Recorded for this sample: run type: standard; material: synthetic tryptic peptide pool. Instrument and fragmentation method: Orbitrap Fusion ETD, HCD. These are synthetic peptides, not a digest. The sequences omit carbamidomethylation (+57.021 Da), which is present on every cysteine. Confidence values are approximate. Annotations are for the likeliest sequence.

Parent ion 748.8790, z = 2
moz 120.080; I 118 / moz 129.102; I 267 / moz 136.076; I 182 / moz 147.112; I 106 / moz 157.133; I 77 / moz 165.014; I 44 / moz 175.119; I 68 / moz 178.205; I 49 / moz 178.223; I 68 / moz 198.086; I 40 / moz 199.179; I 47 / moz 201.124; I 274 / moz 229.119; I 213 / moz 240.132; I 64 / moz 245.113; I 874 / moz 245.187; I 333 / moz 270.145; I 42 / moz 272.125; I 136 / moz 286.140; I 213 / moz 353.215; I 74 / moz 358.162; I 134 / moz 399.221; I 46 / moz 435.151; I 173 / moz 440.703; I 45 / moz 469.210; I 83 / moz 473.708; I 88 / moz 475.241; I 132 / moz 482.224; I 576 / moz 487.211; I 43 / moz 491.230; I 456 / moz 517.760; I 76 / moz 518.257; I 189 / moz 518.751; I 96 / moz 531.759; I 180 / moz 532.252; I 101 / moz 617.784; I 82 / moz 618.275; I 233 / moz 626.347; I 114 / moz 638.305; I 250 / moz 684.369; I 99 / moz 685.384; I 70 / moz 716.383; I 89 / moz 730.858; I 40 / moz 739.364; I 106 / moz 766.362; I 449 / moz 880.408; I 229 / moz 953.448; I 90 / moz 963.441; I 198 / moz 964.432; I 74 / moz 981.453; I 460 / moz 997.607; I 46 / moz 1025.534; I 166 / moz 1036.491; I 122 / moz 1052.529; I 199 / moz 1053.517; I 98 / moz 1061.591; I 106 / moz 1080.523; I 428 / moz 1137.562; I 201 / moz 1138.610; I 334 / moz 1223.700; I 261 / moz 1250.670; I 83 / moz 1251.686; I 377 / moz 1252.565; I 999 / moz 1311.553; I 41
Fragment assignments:
- 120.080: imm. F
- 136.076: imm. Y
- 201.124: internal TV
- 229.119: internal DL
- 245.187: y2
- 272.125: internal VGD
- 286.140: internal GDL
- 399.221: y4-H2O
- 440.703: b7 2+
- 475.241: b4
- 482.224: b8-H2O 2+
- 491.230: b8 2+
- 531.759: b9-H2O 2+
- 532.252: b9-NH3 2+
- 617.784: b11-H2O 2+
- 618.275: b11-NH3 2+
- 638.305: b5
- 766.362: b6
- 880.408: b7
- 953.448: a8
- 963.441: b8-H2O
- 964.432: b8-NH3
- 981.453: b8
- 1052.529: a9
- 1053.517: a9 isotope
- 1080.523: b9
- 1252.565: b11
Assignment: RGNFYQNTVGDLL
Probability correct: 0.99
Other contenders: none
Chemical formula: C66H101N19O21
Precursor mass error: +1.0 ppm
Intensity explained: 58%
Cleavages seen: 7 of 12
Observed mass: 1495.743 Da
Peptide ends: one end was not made by the enzyme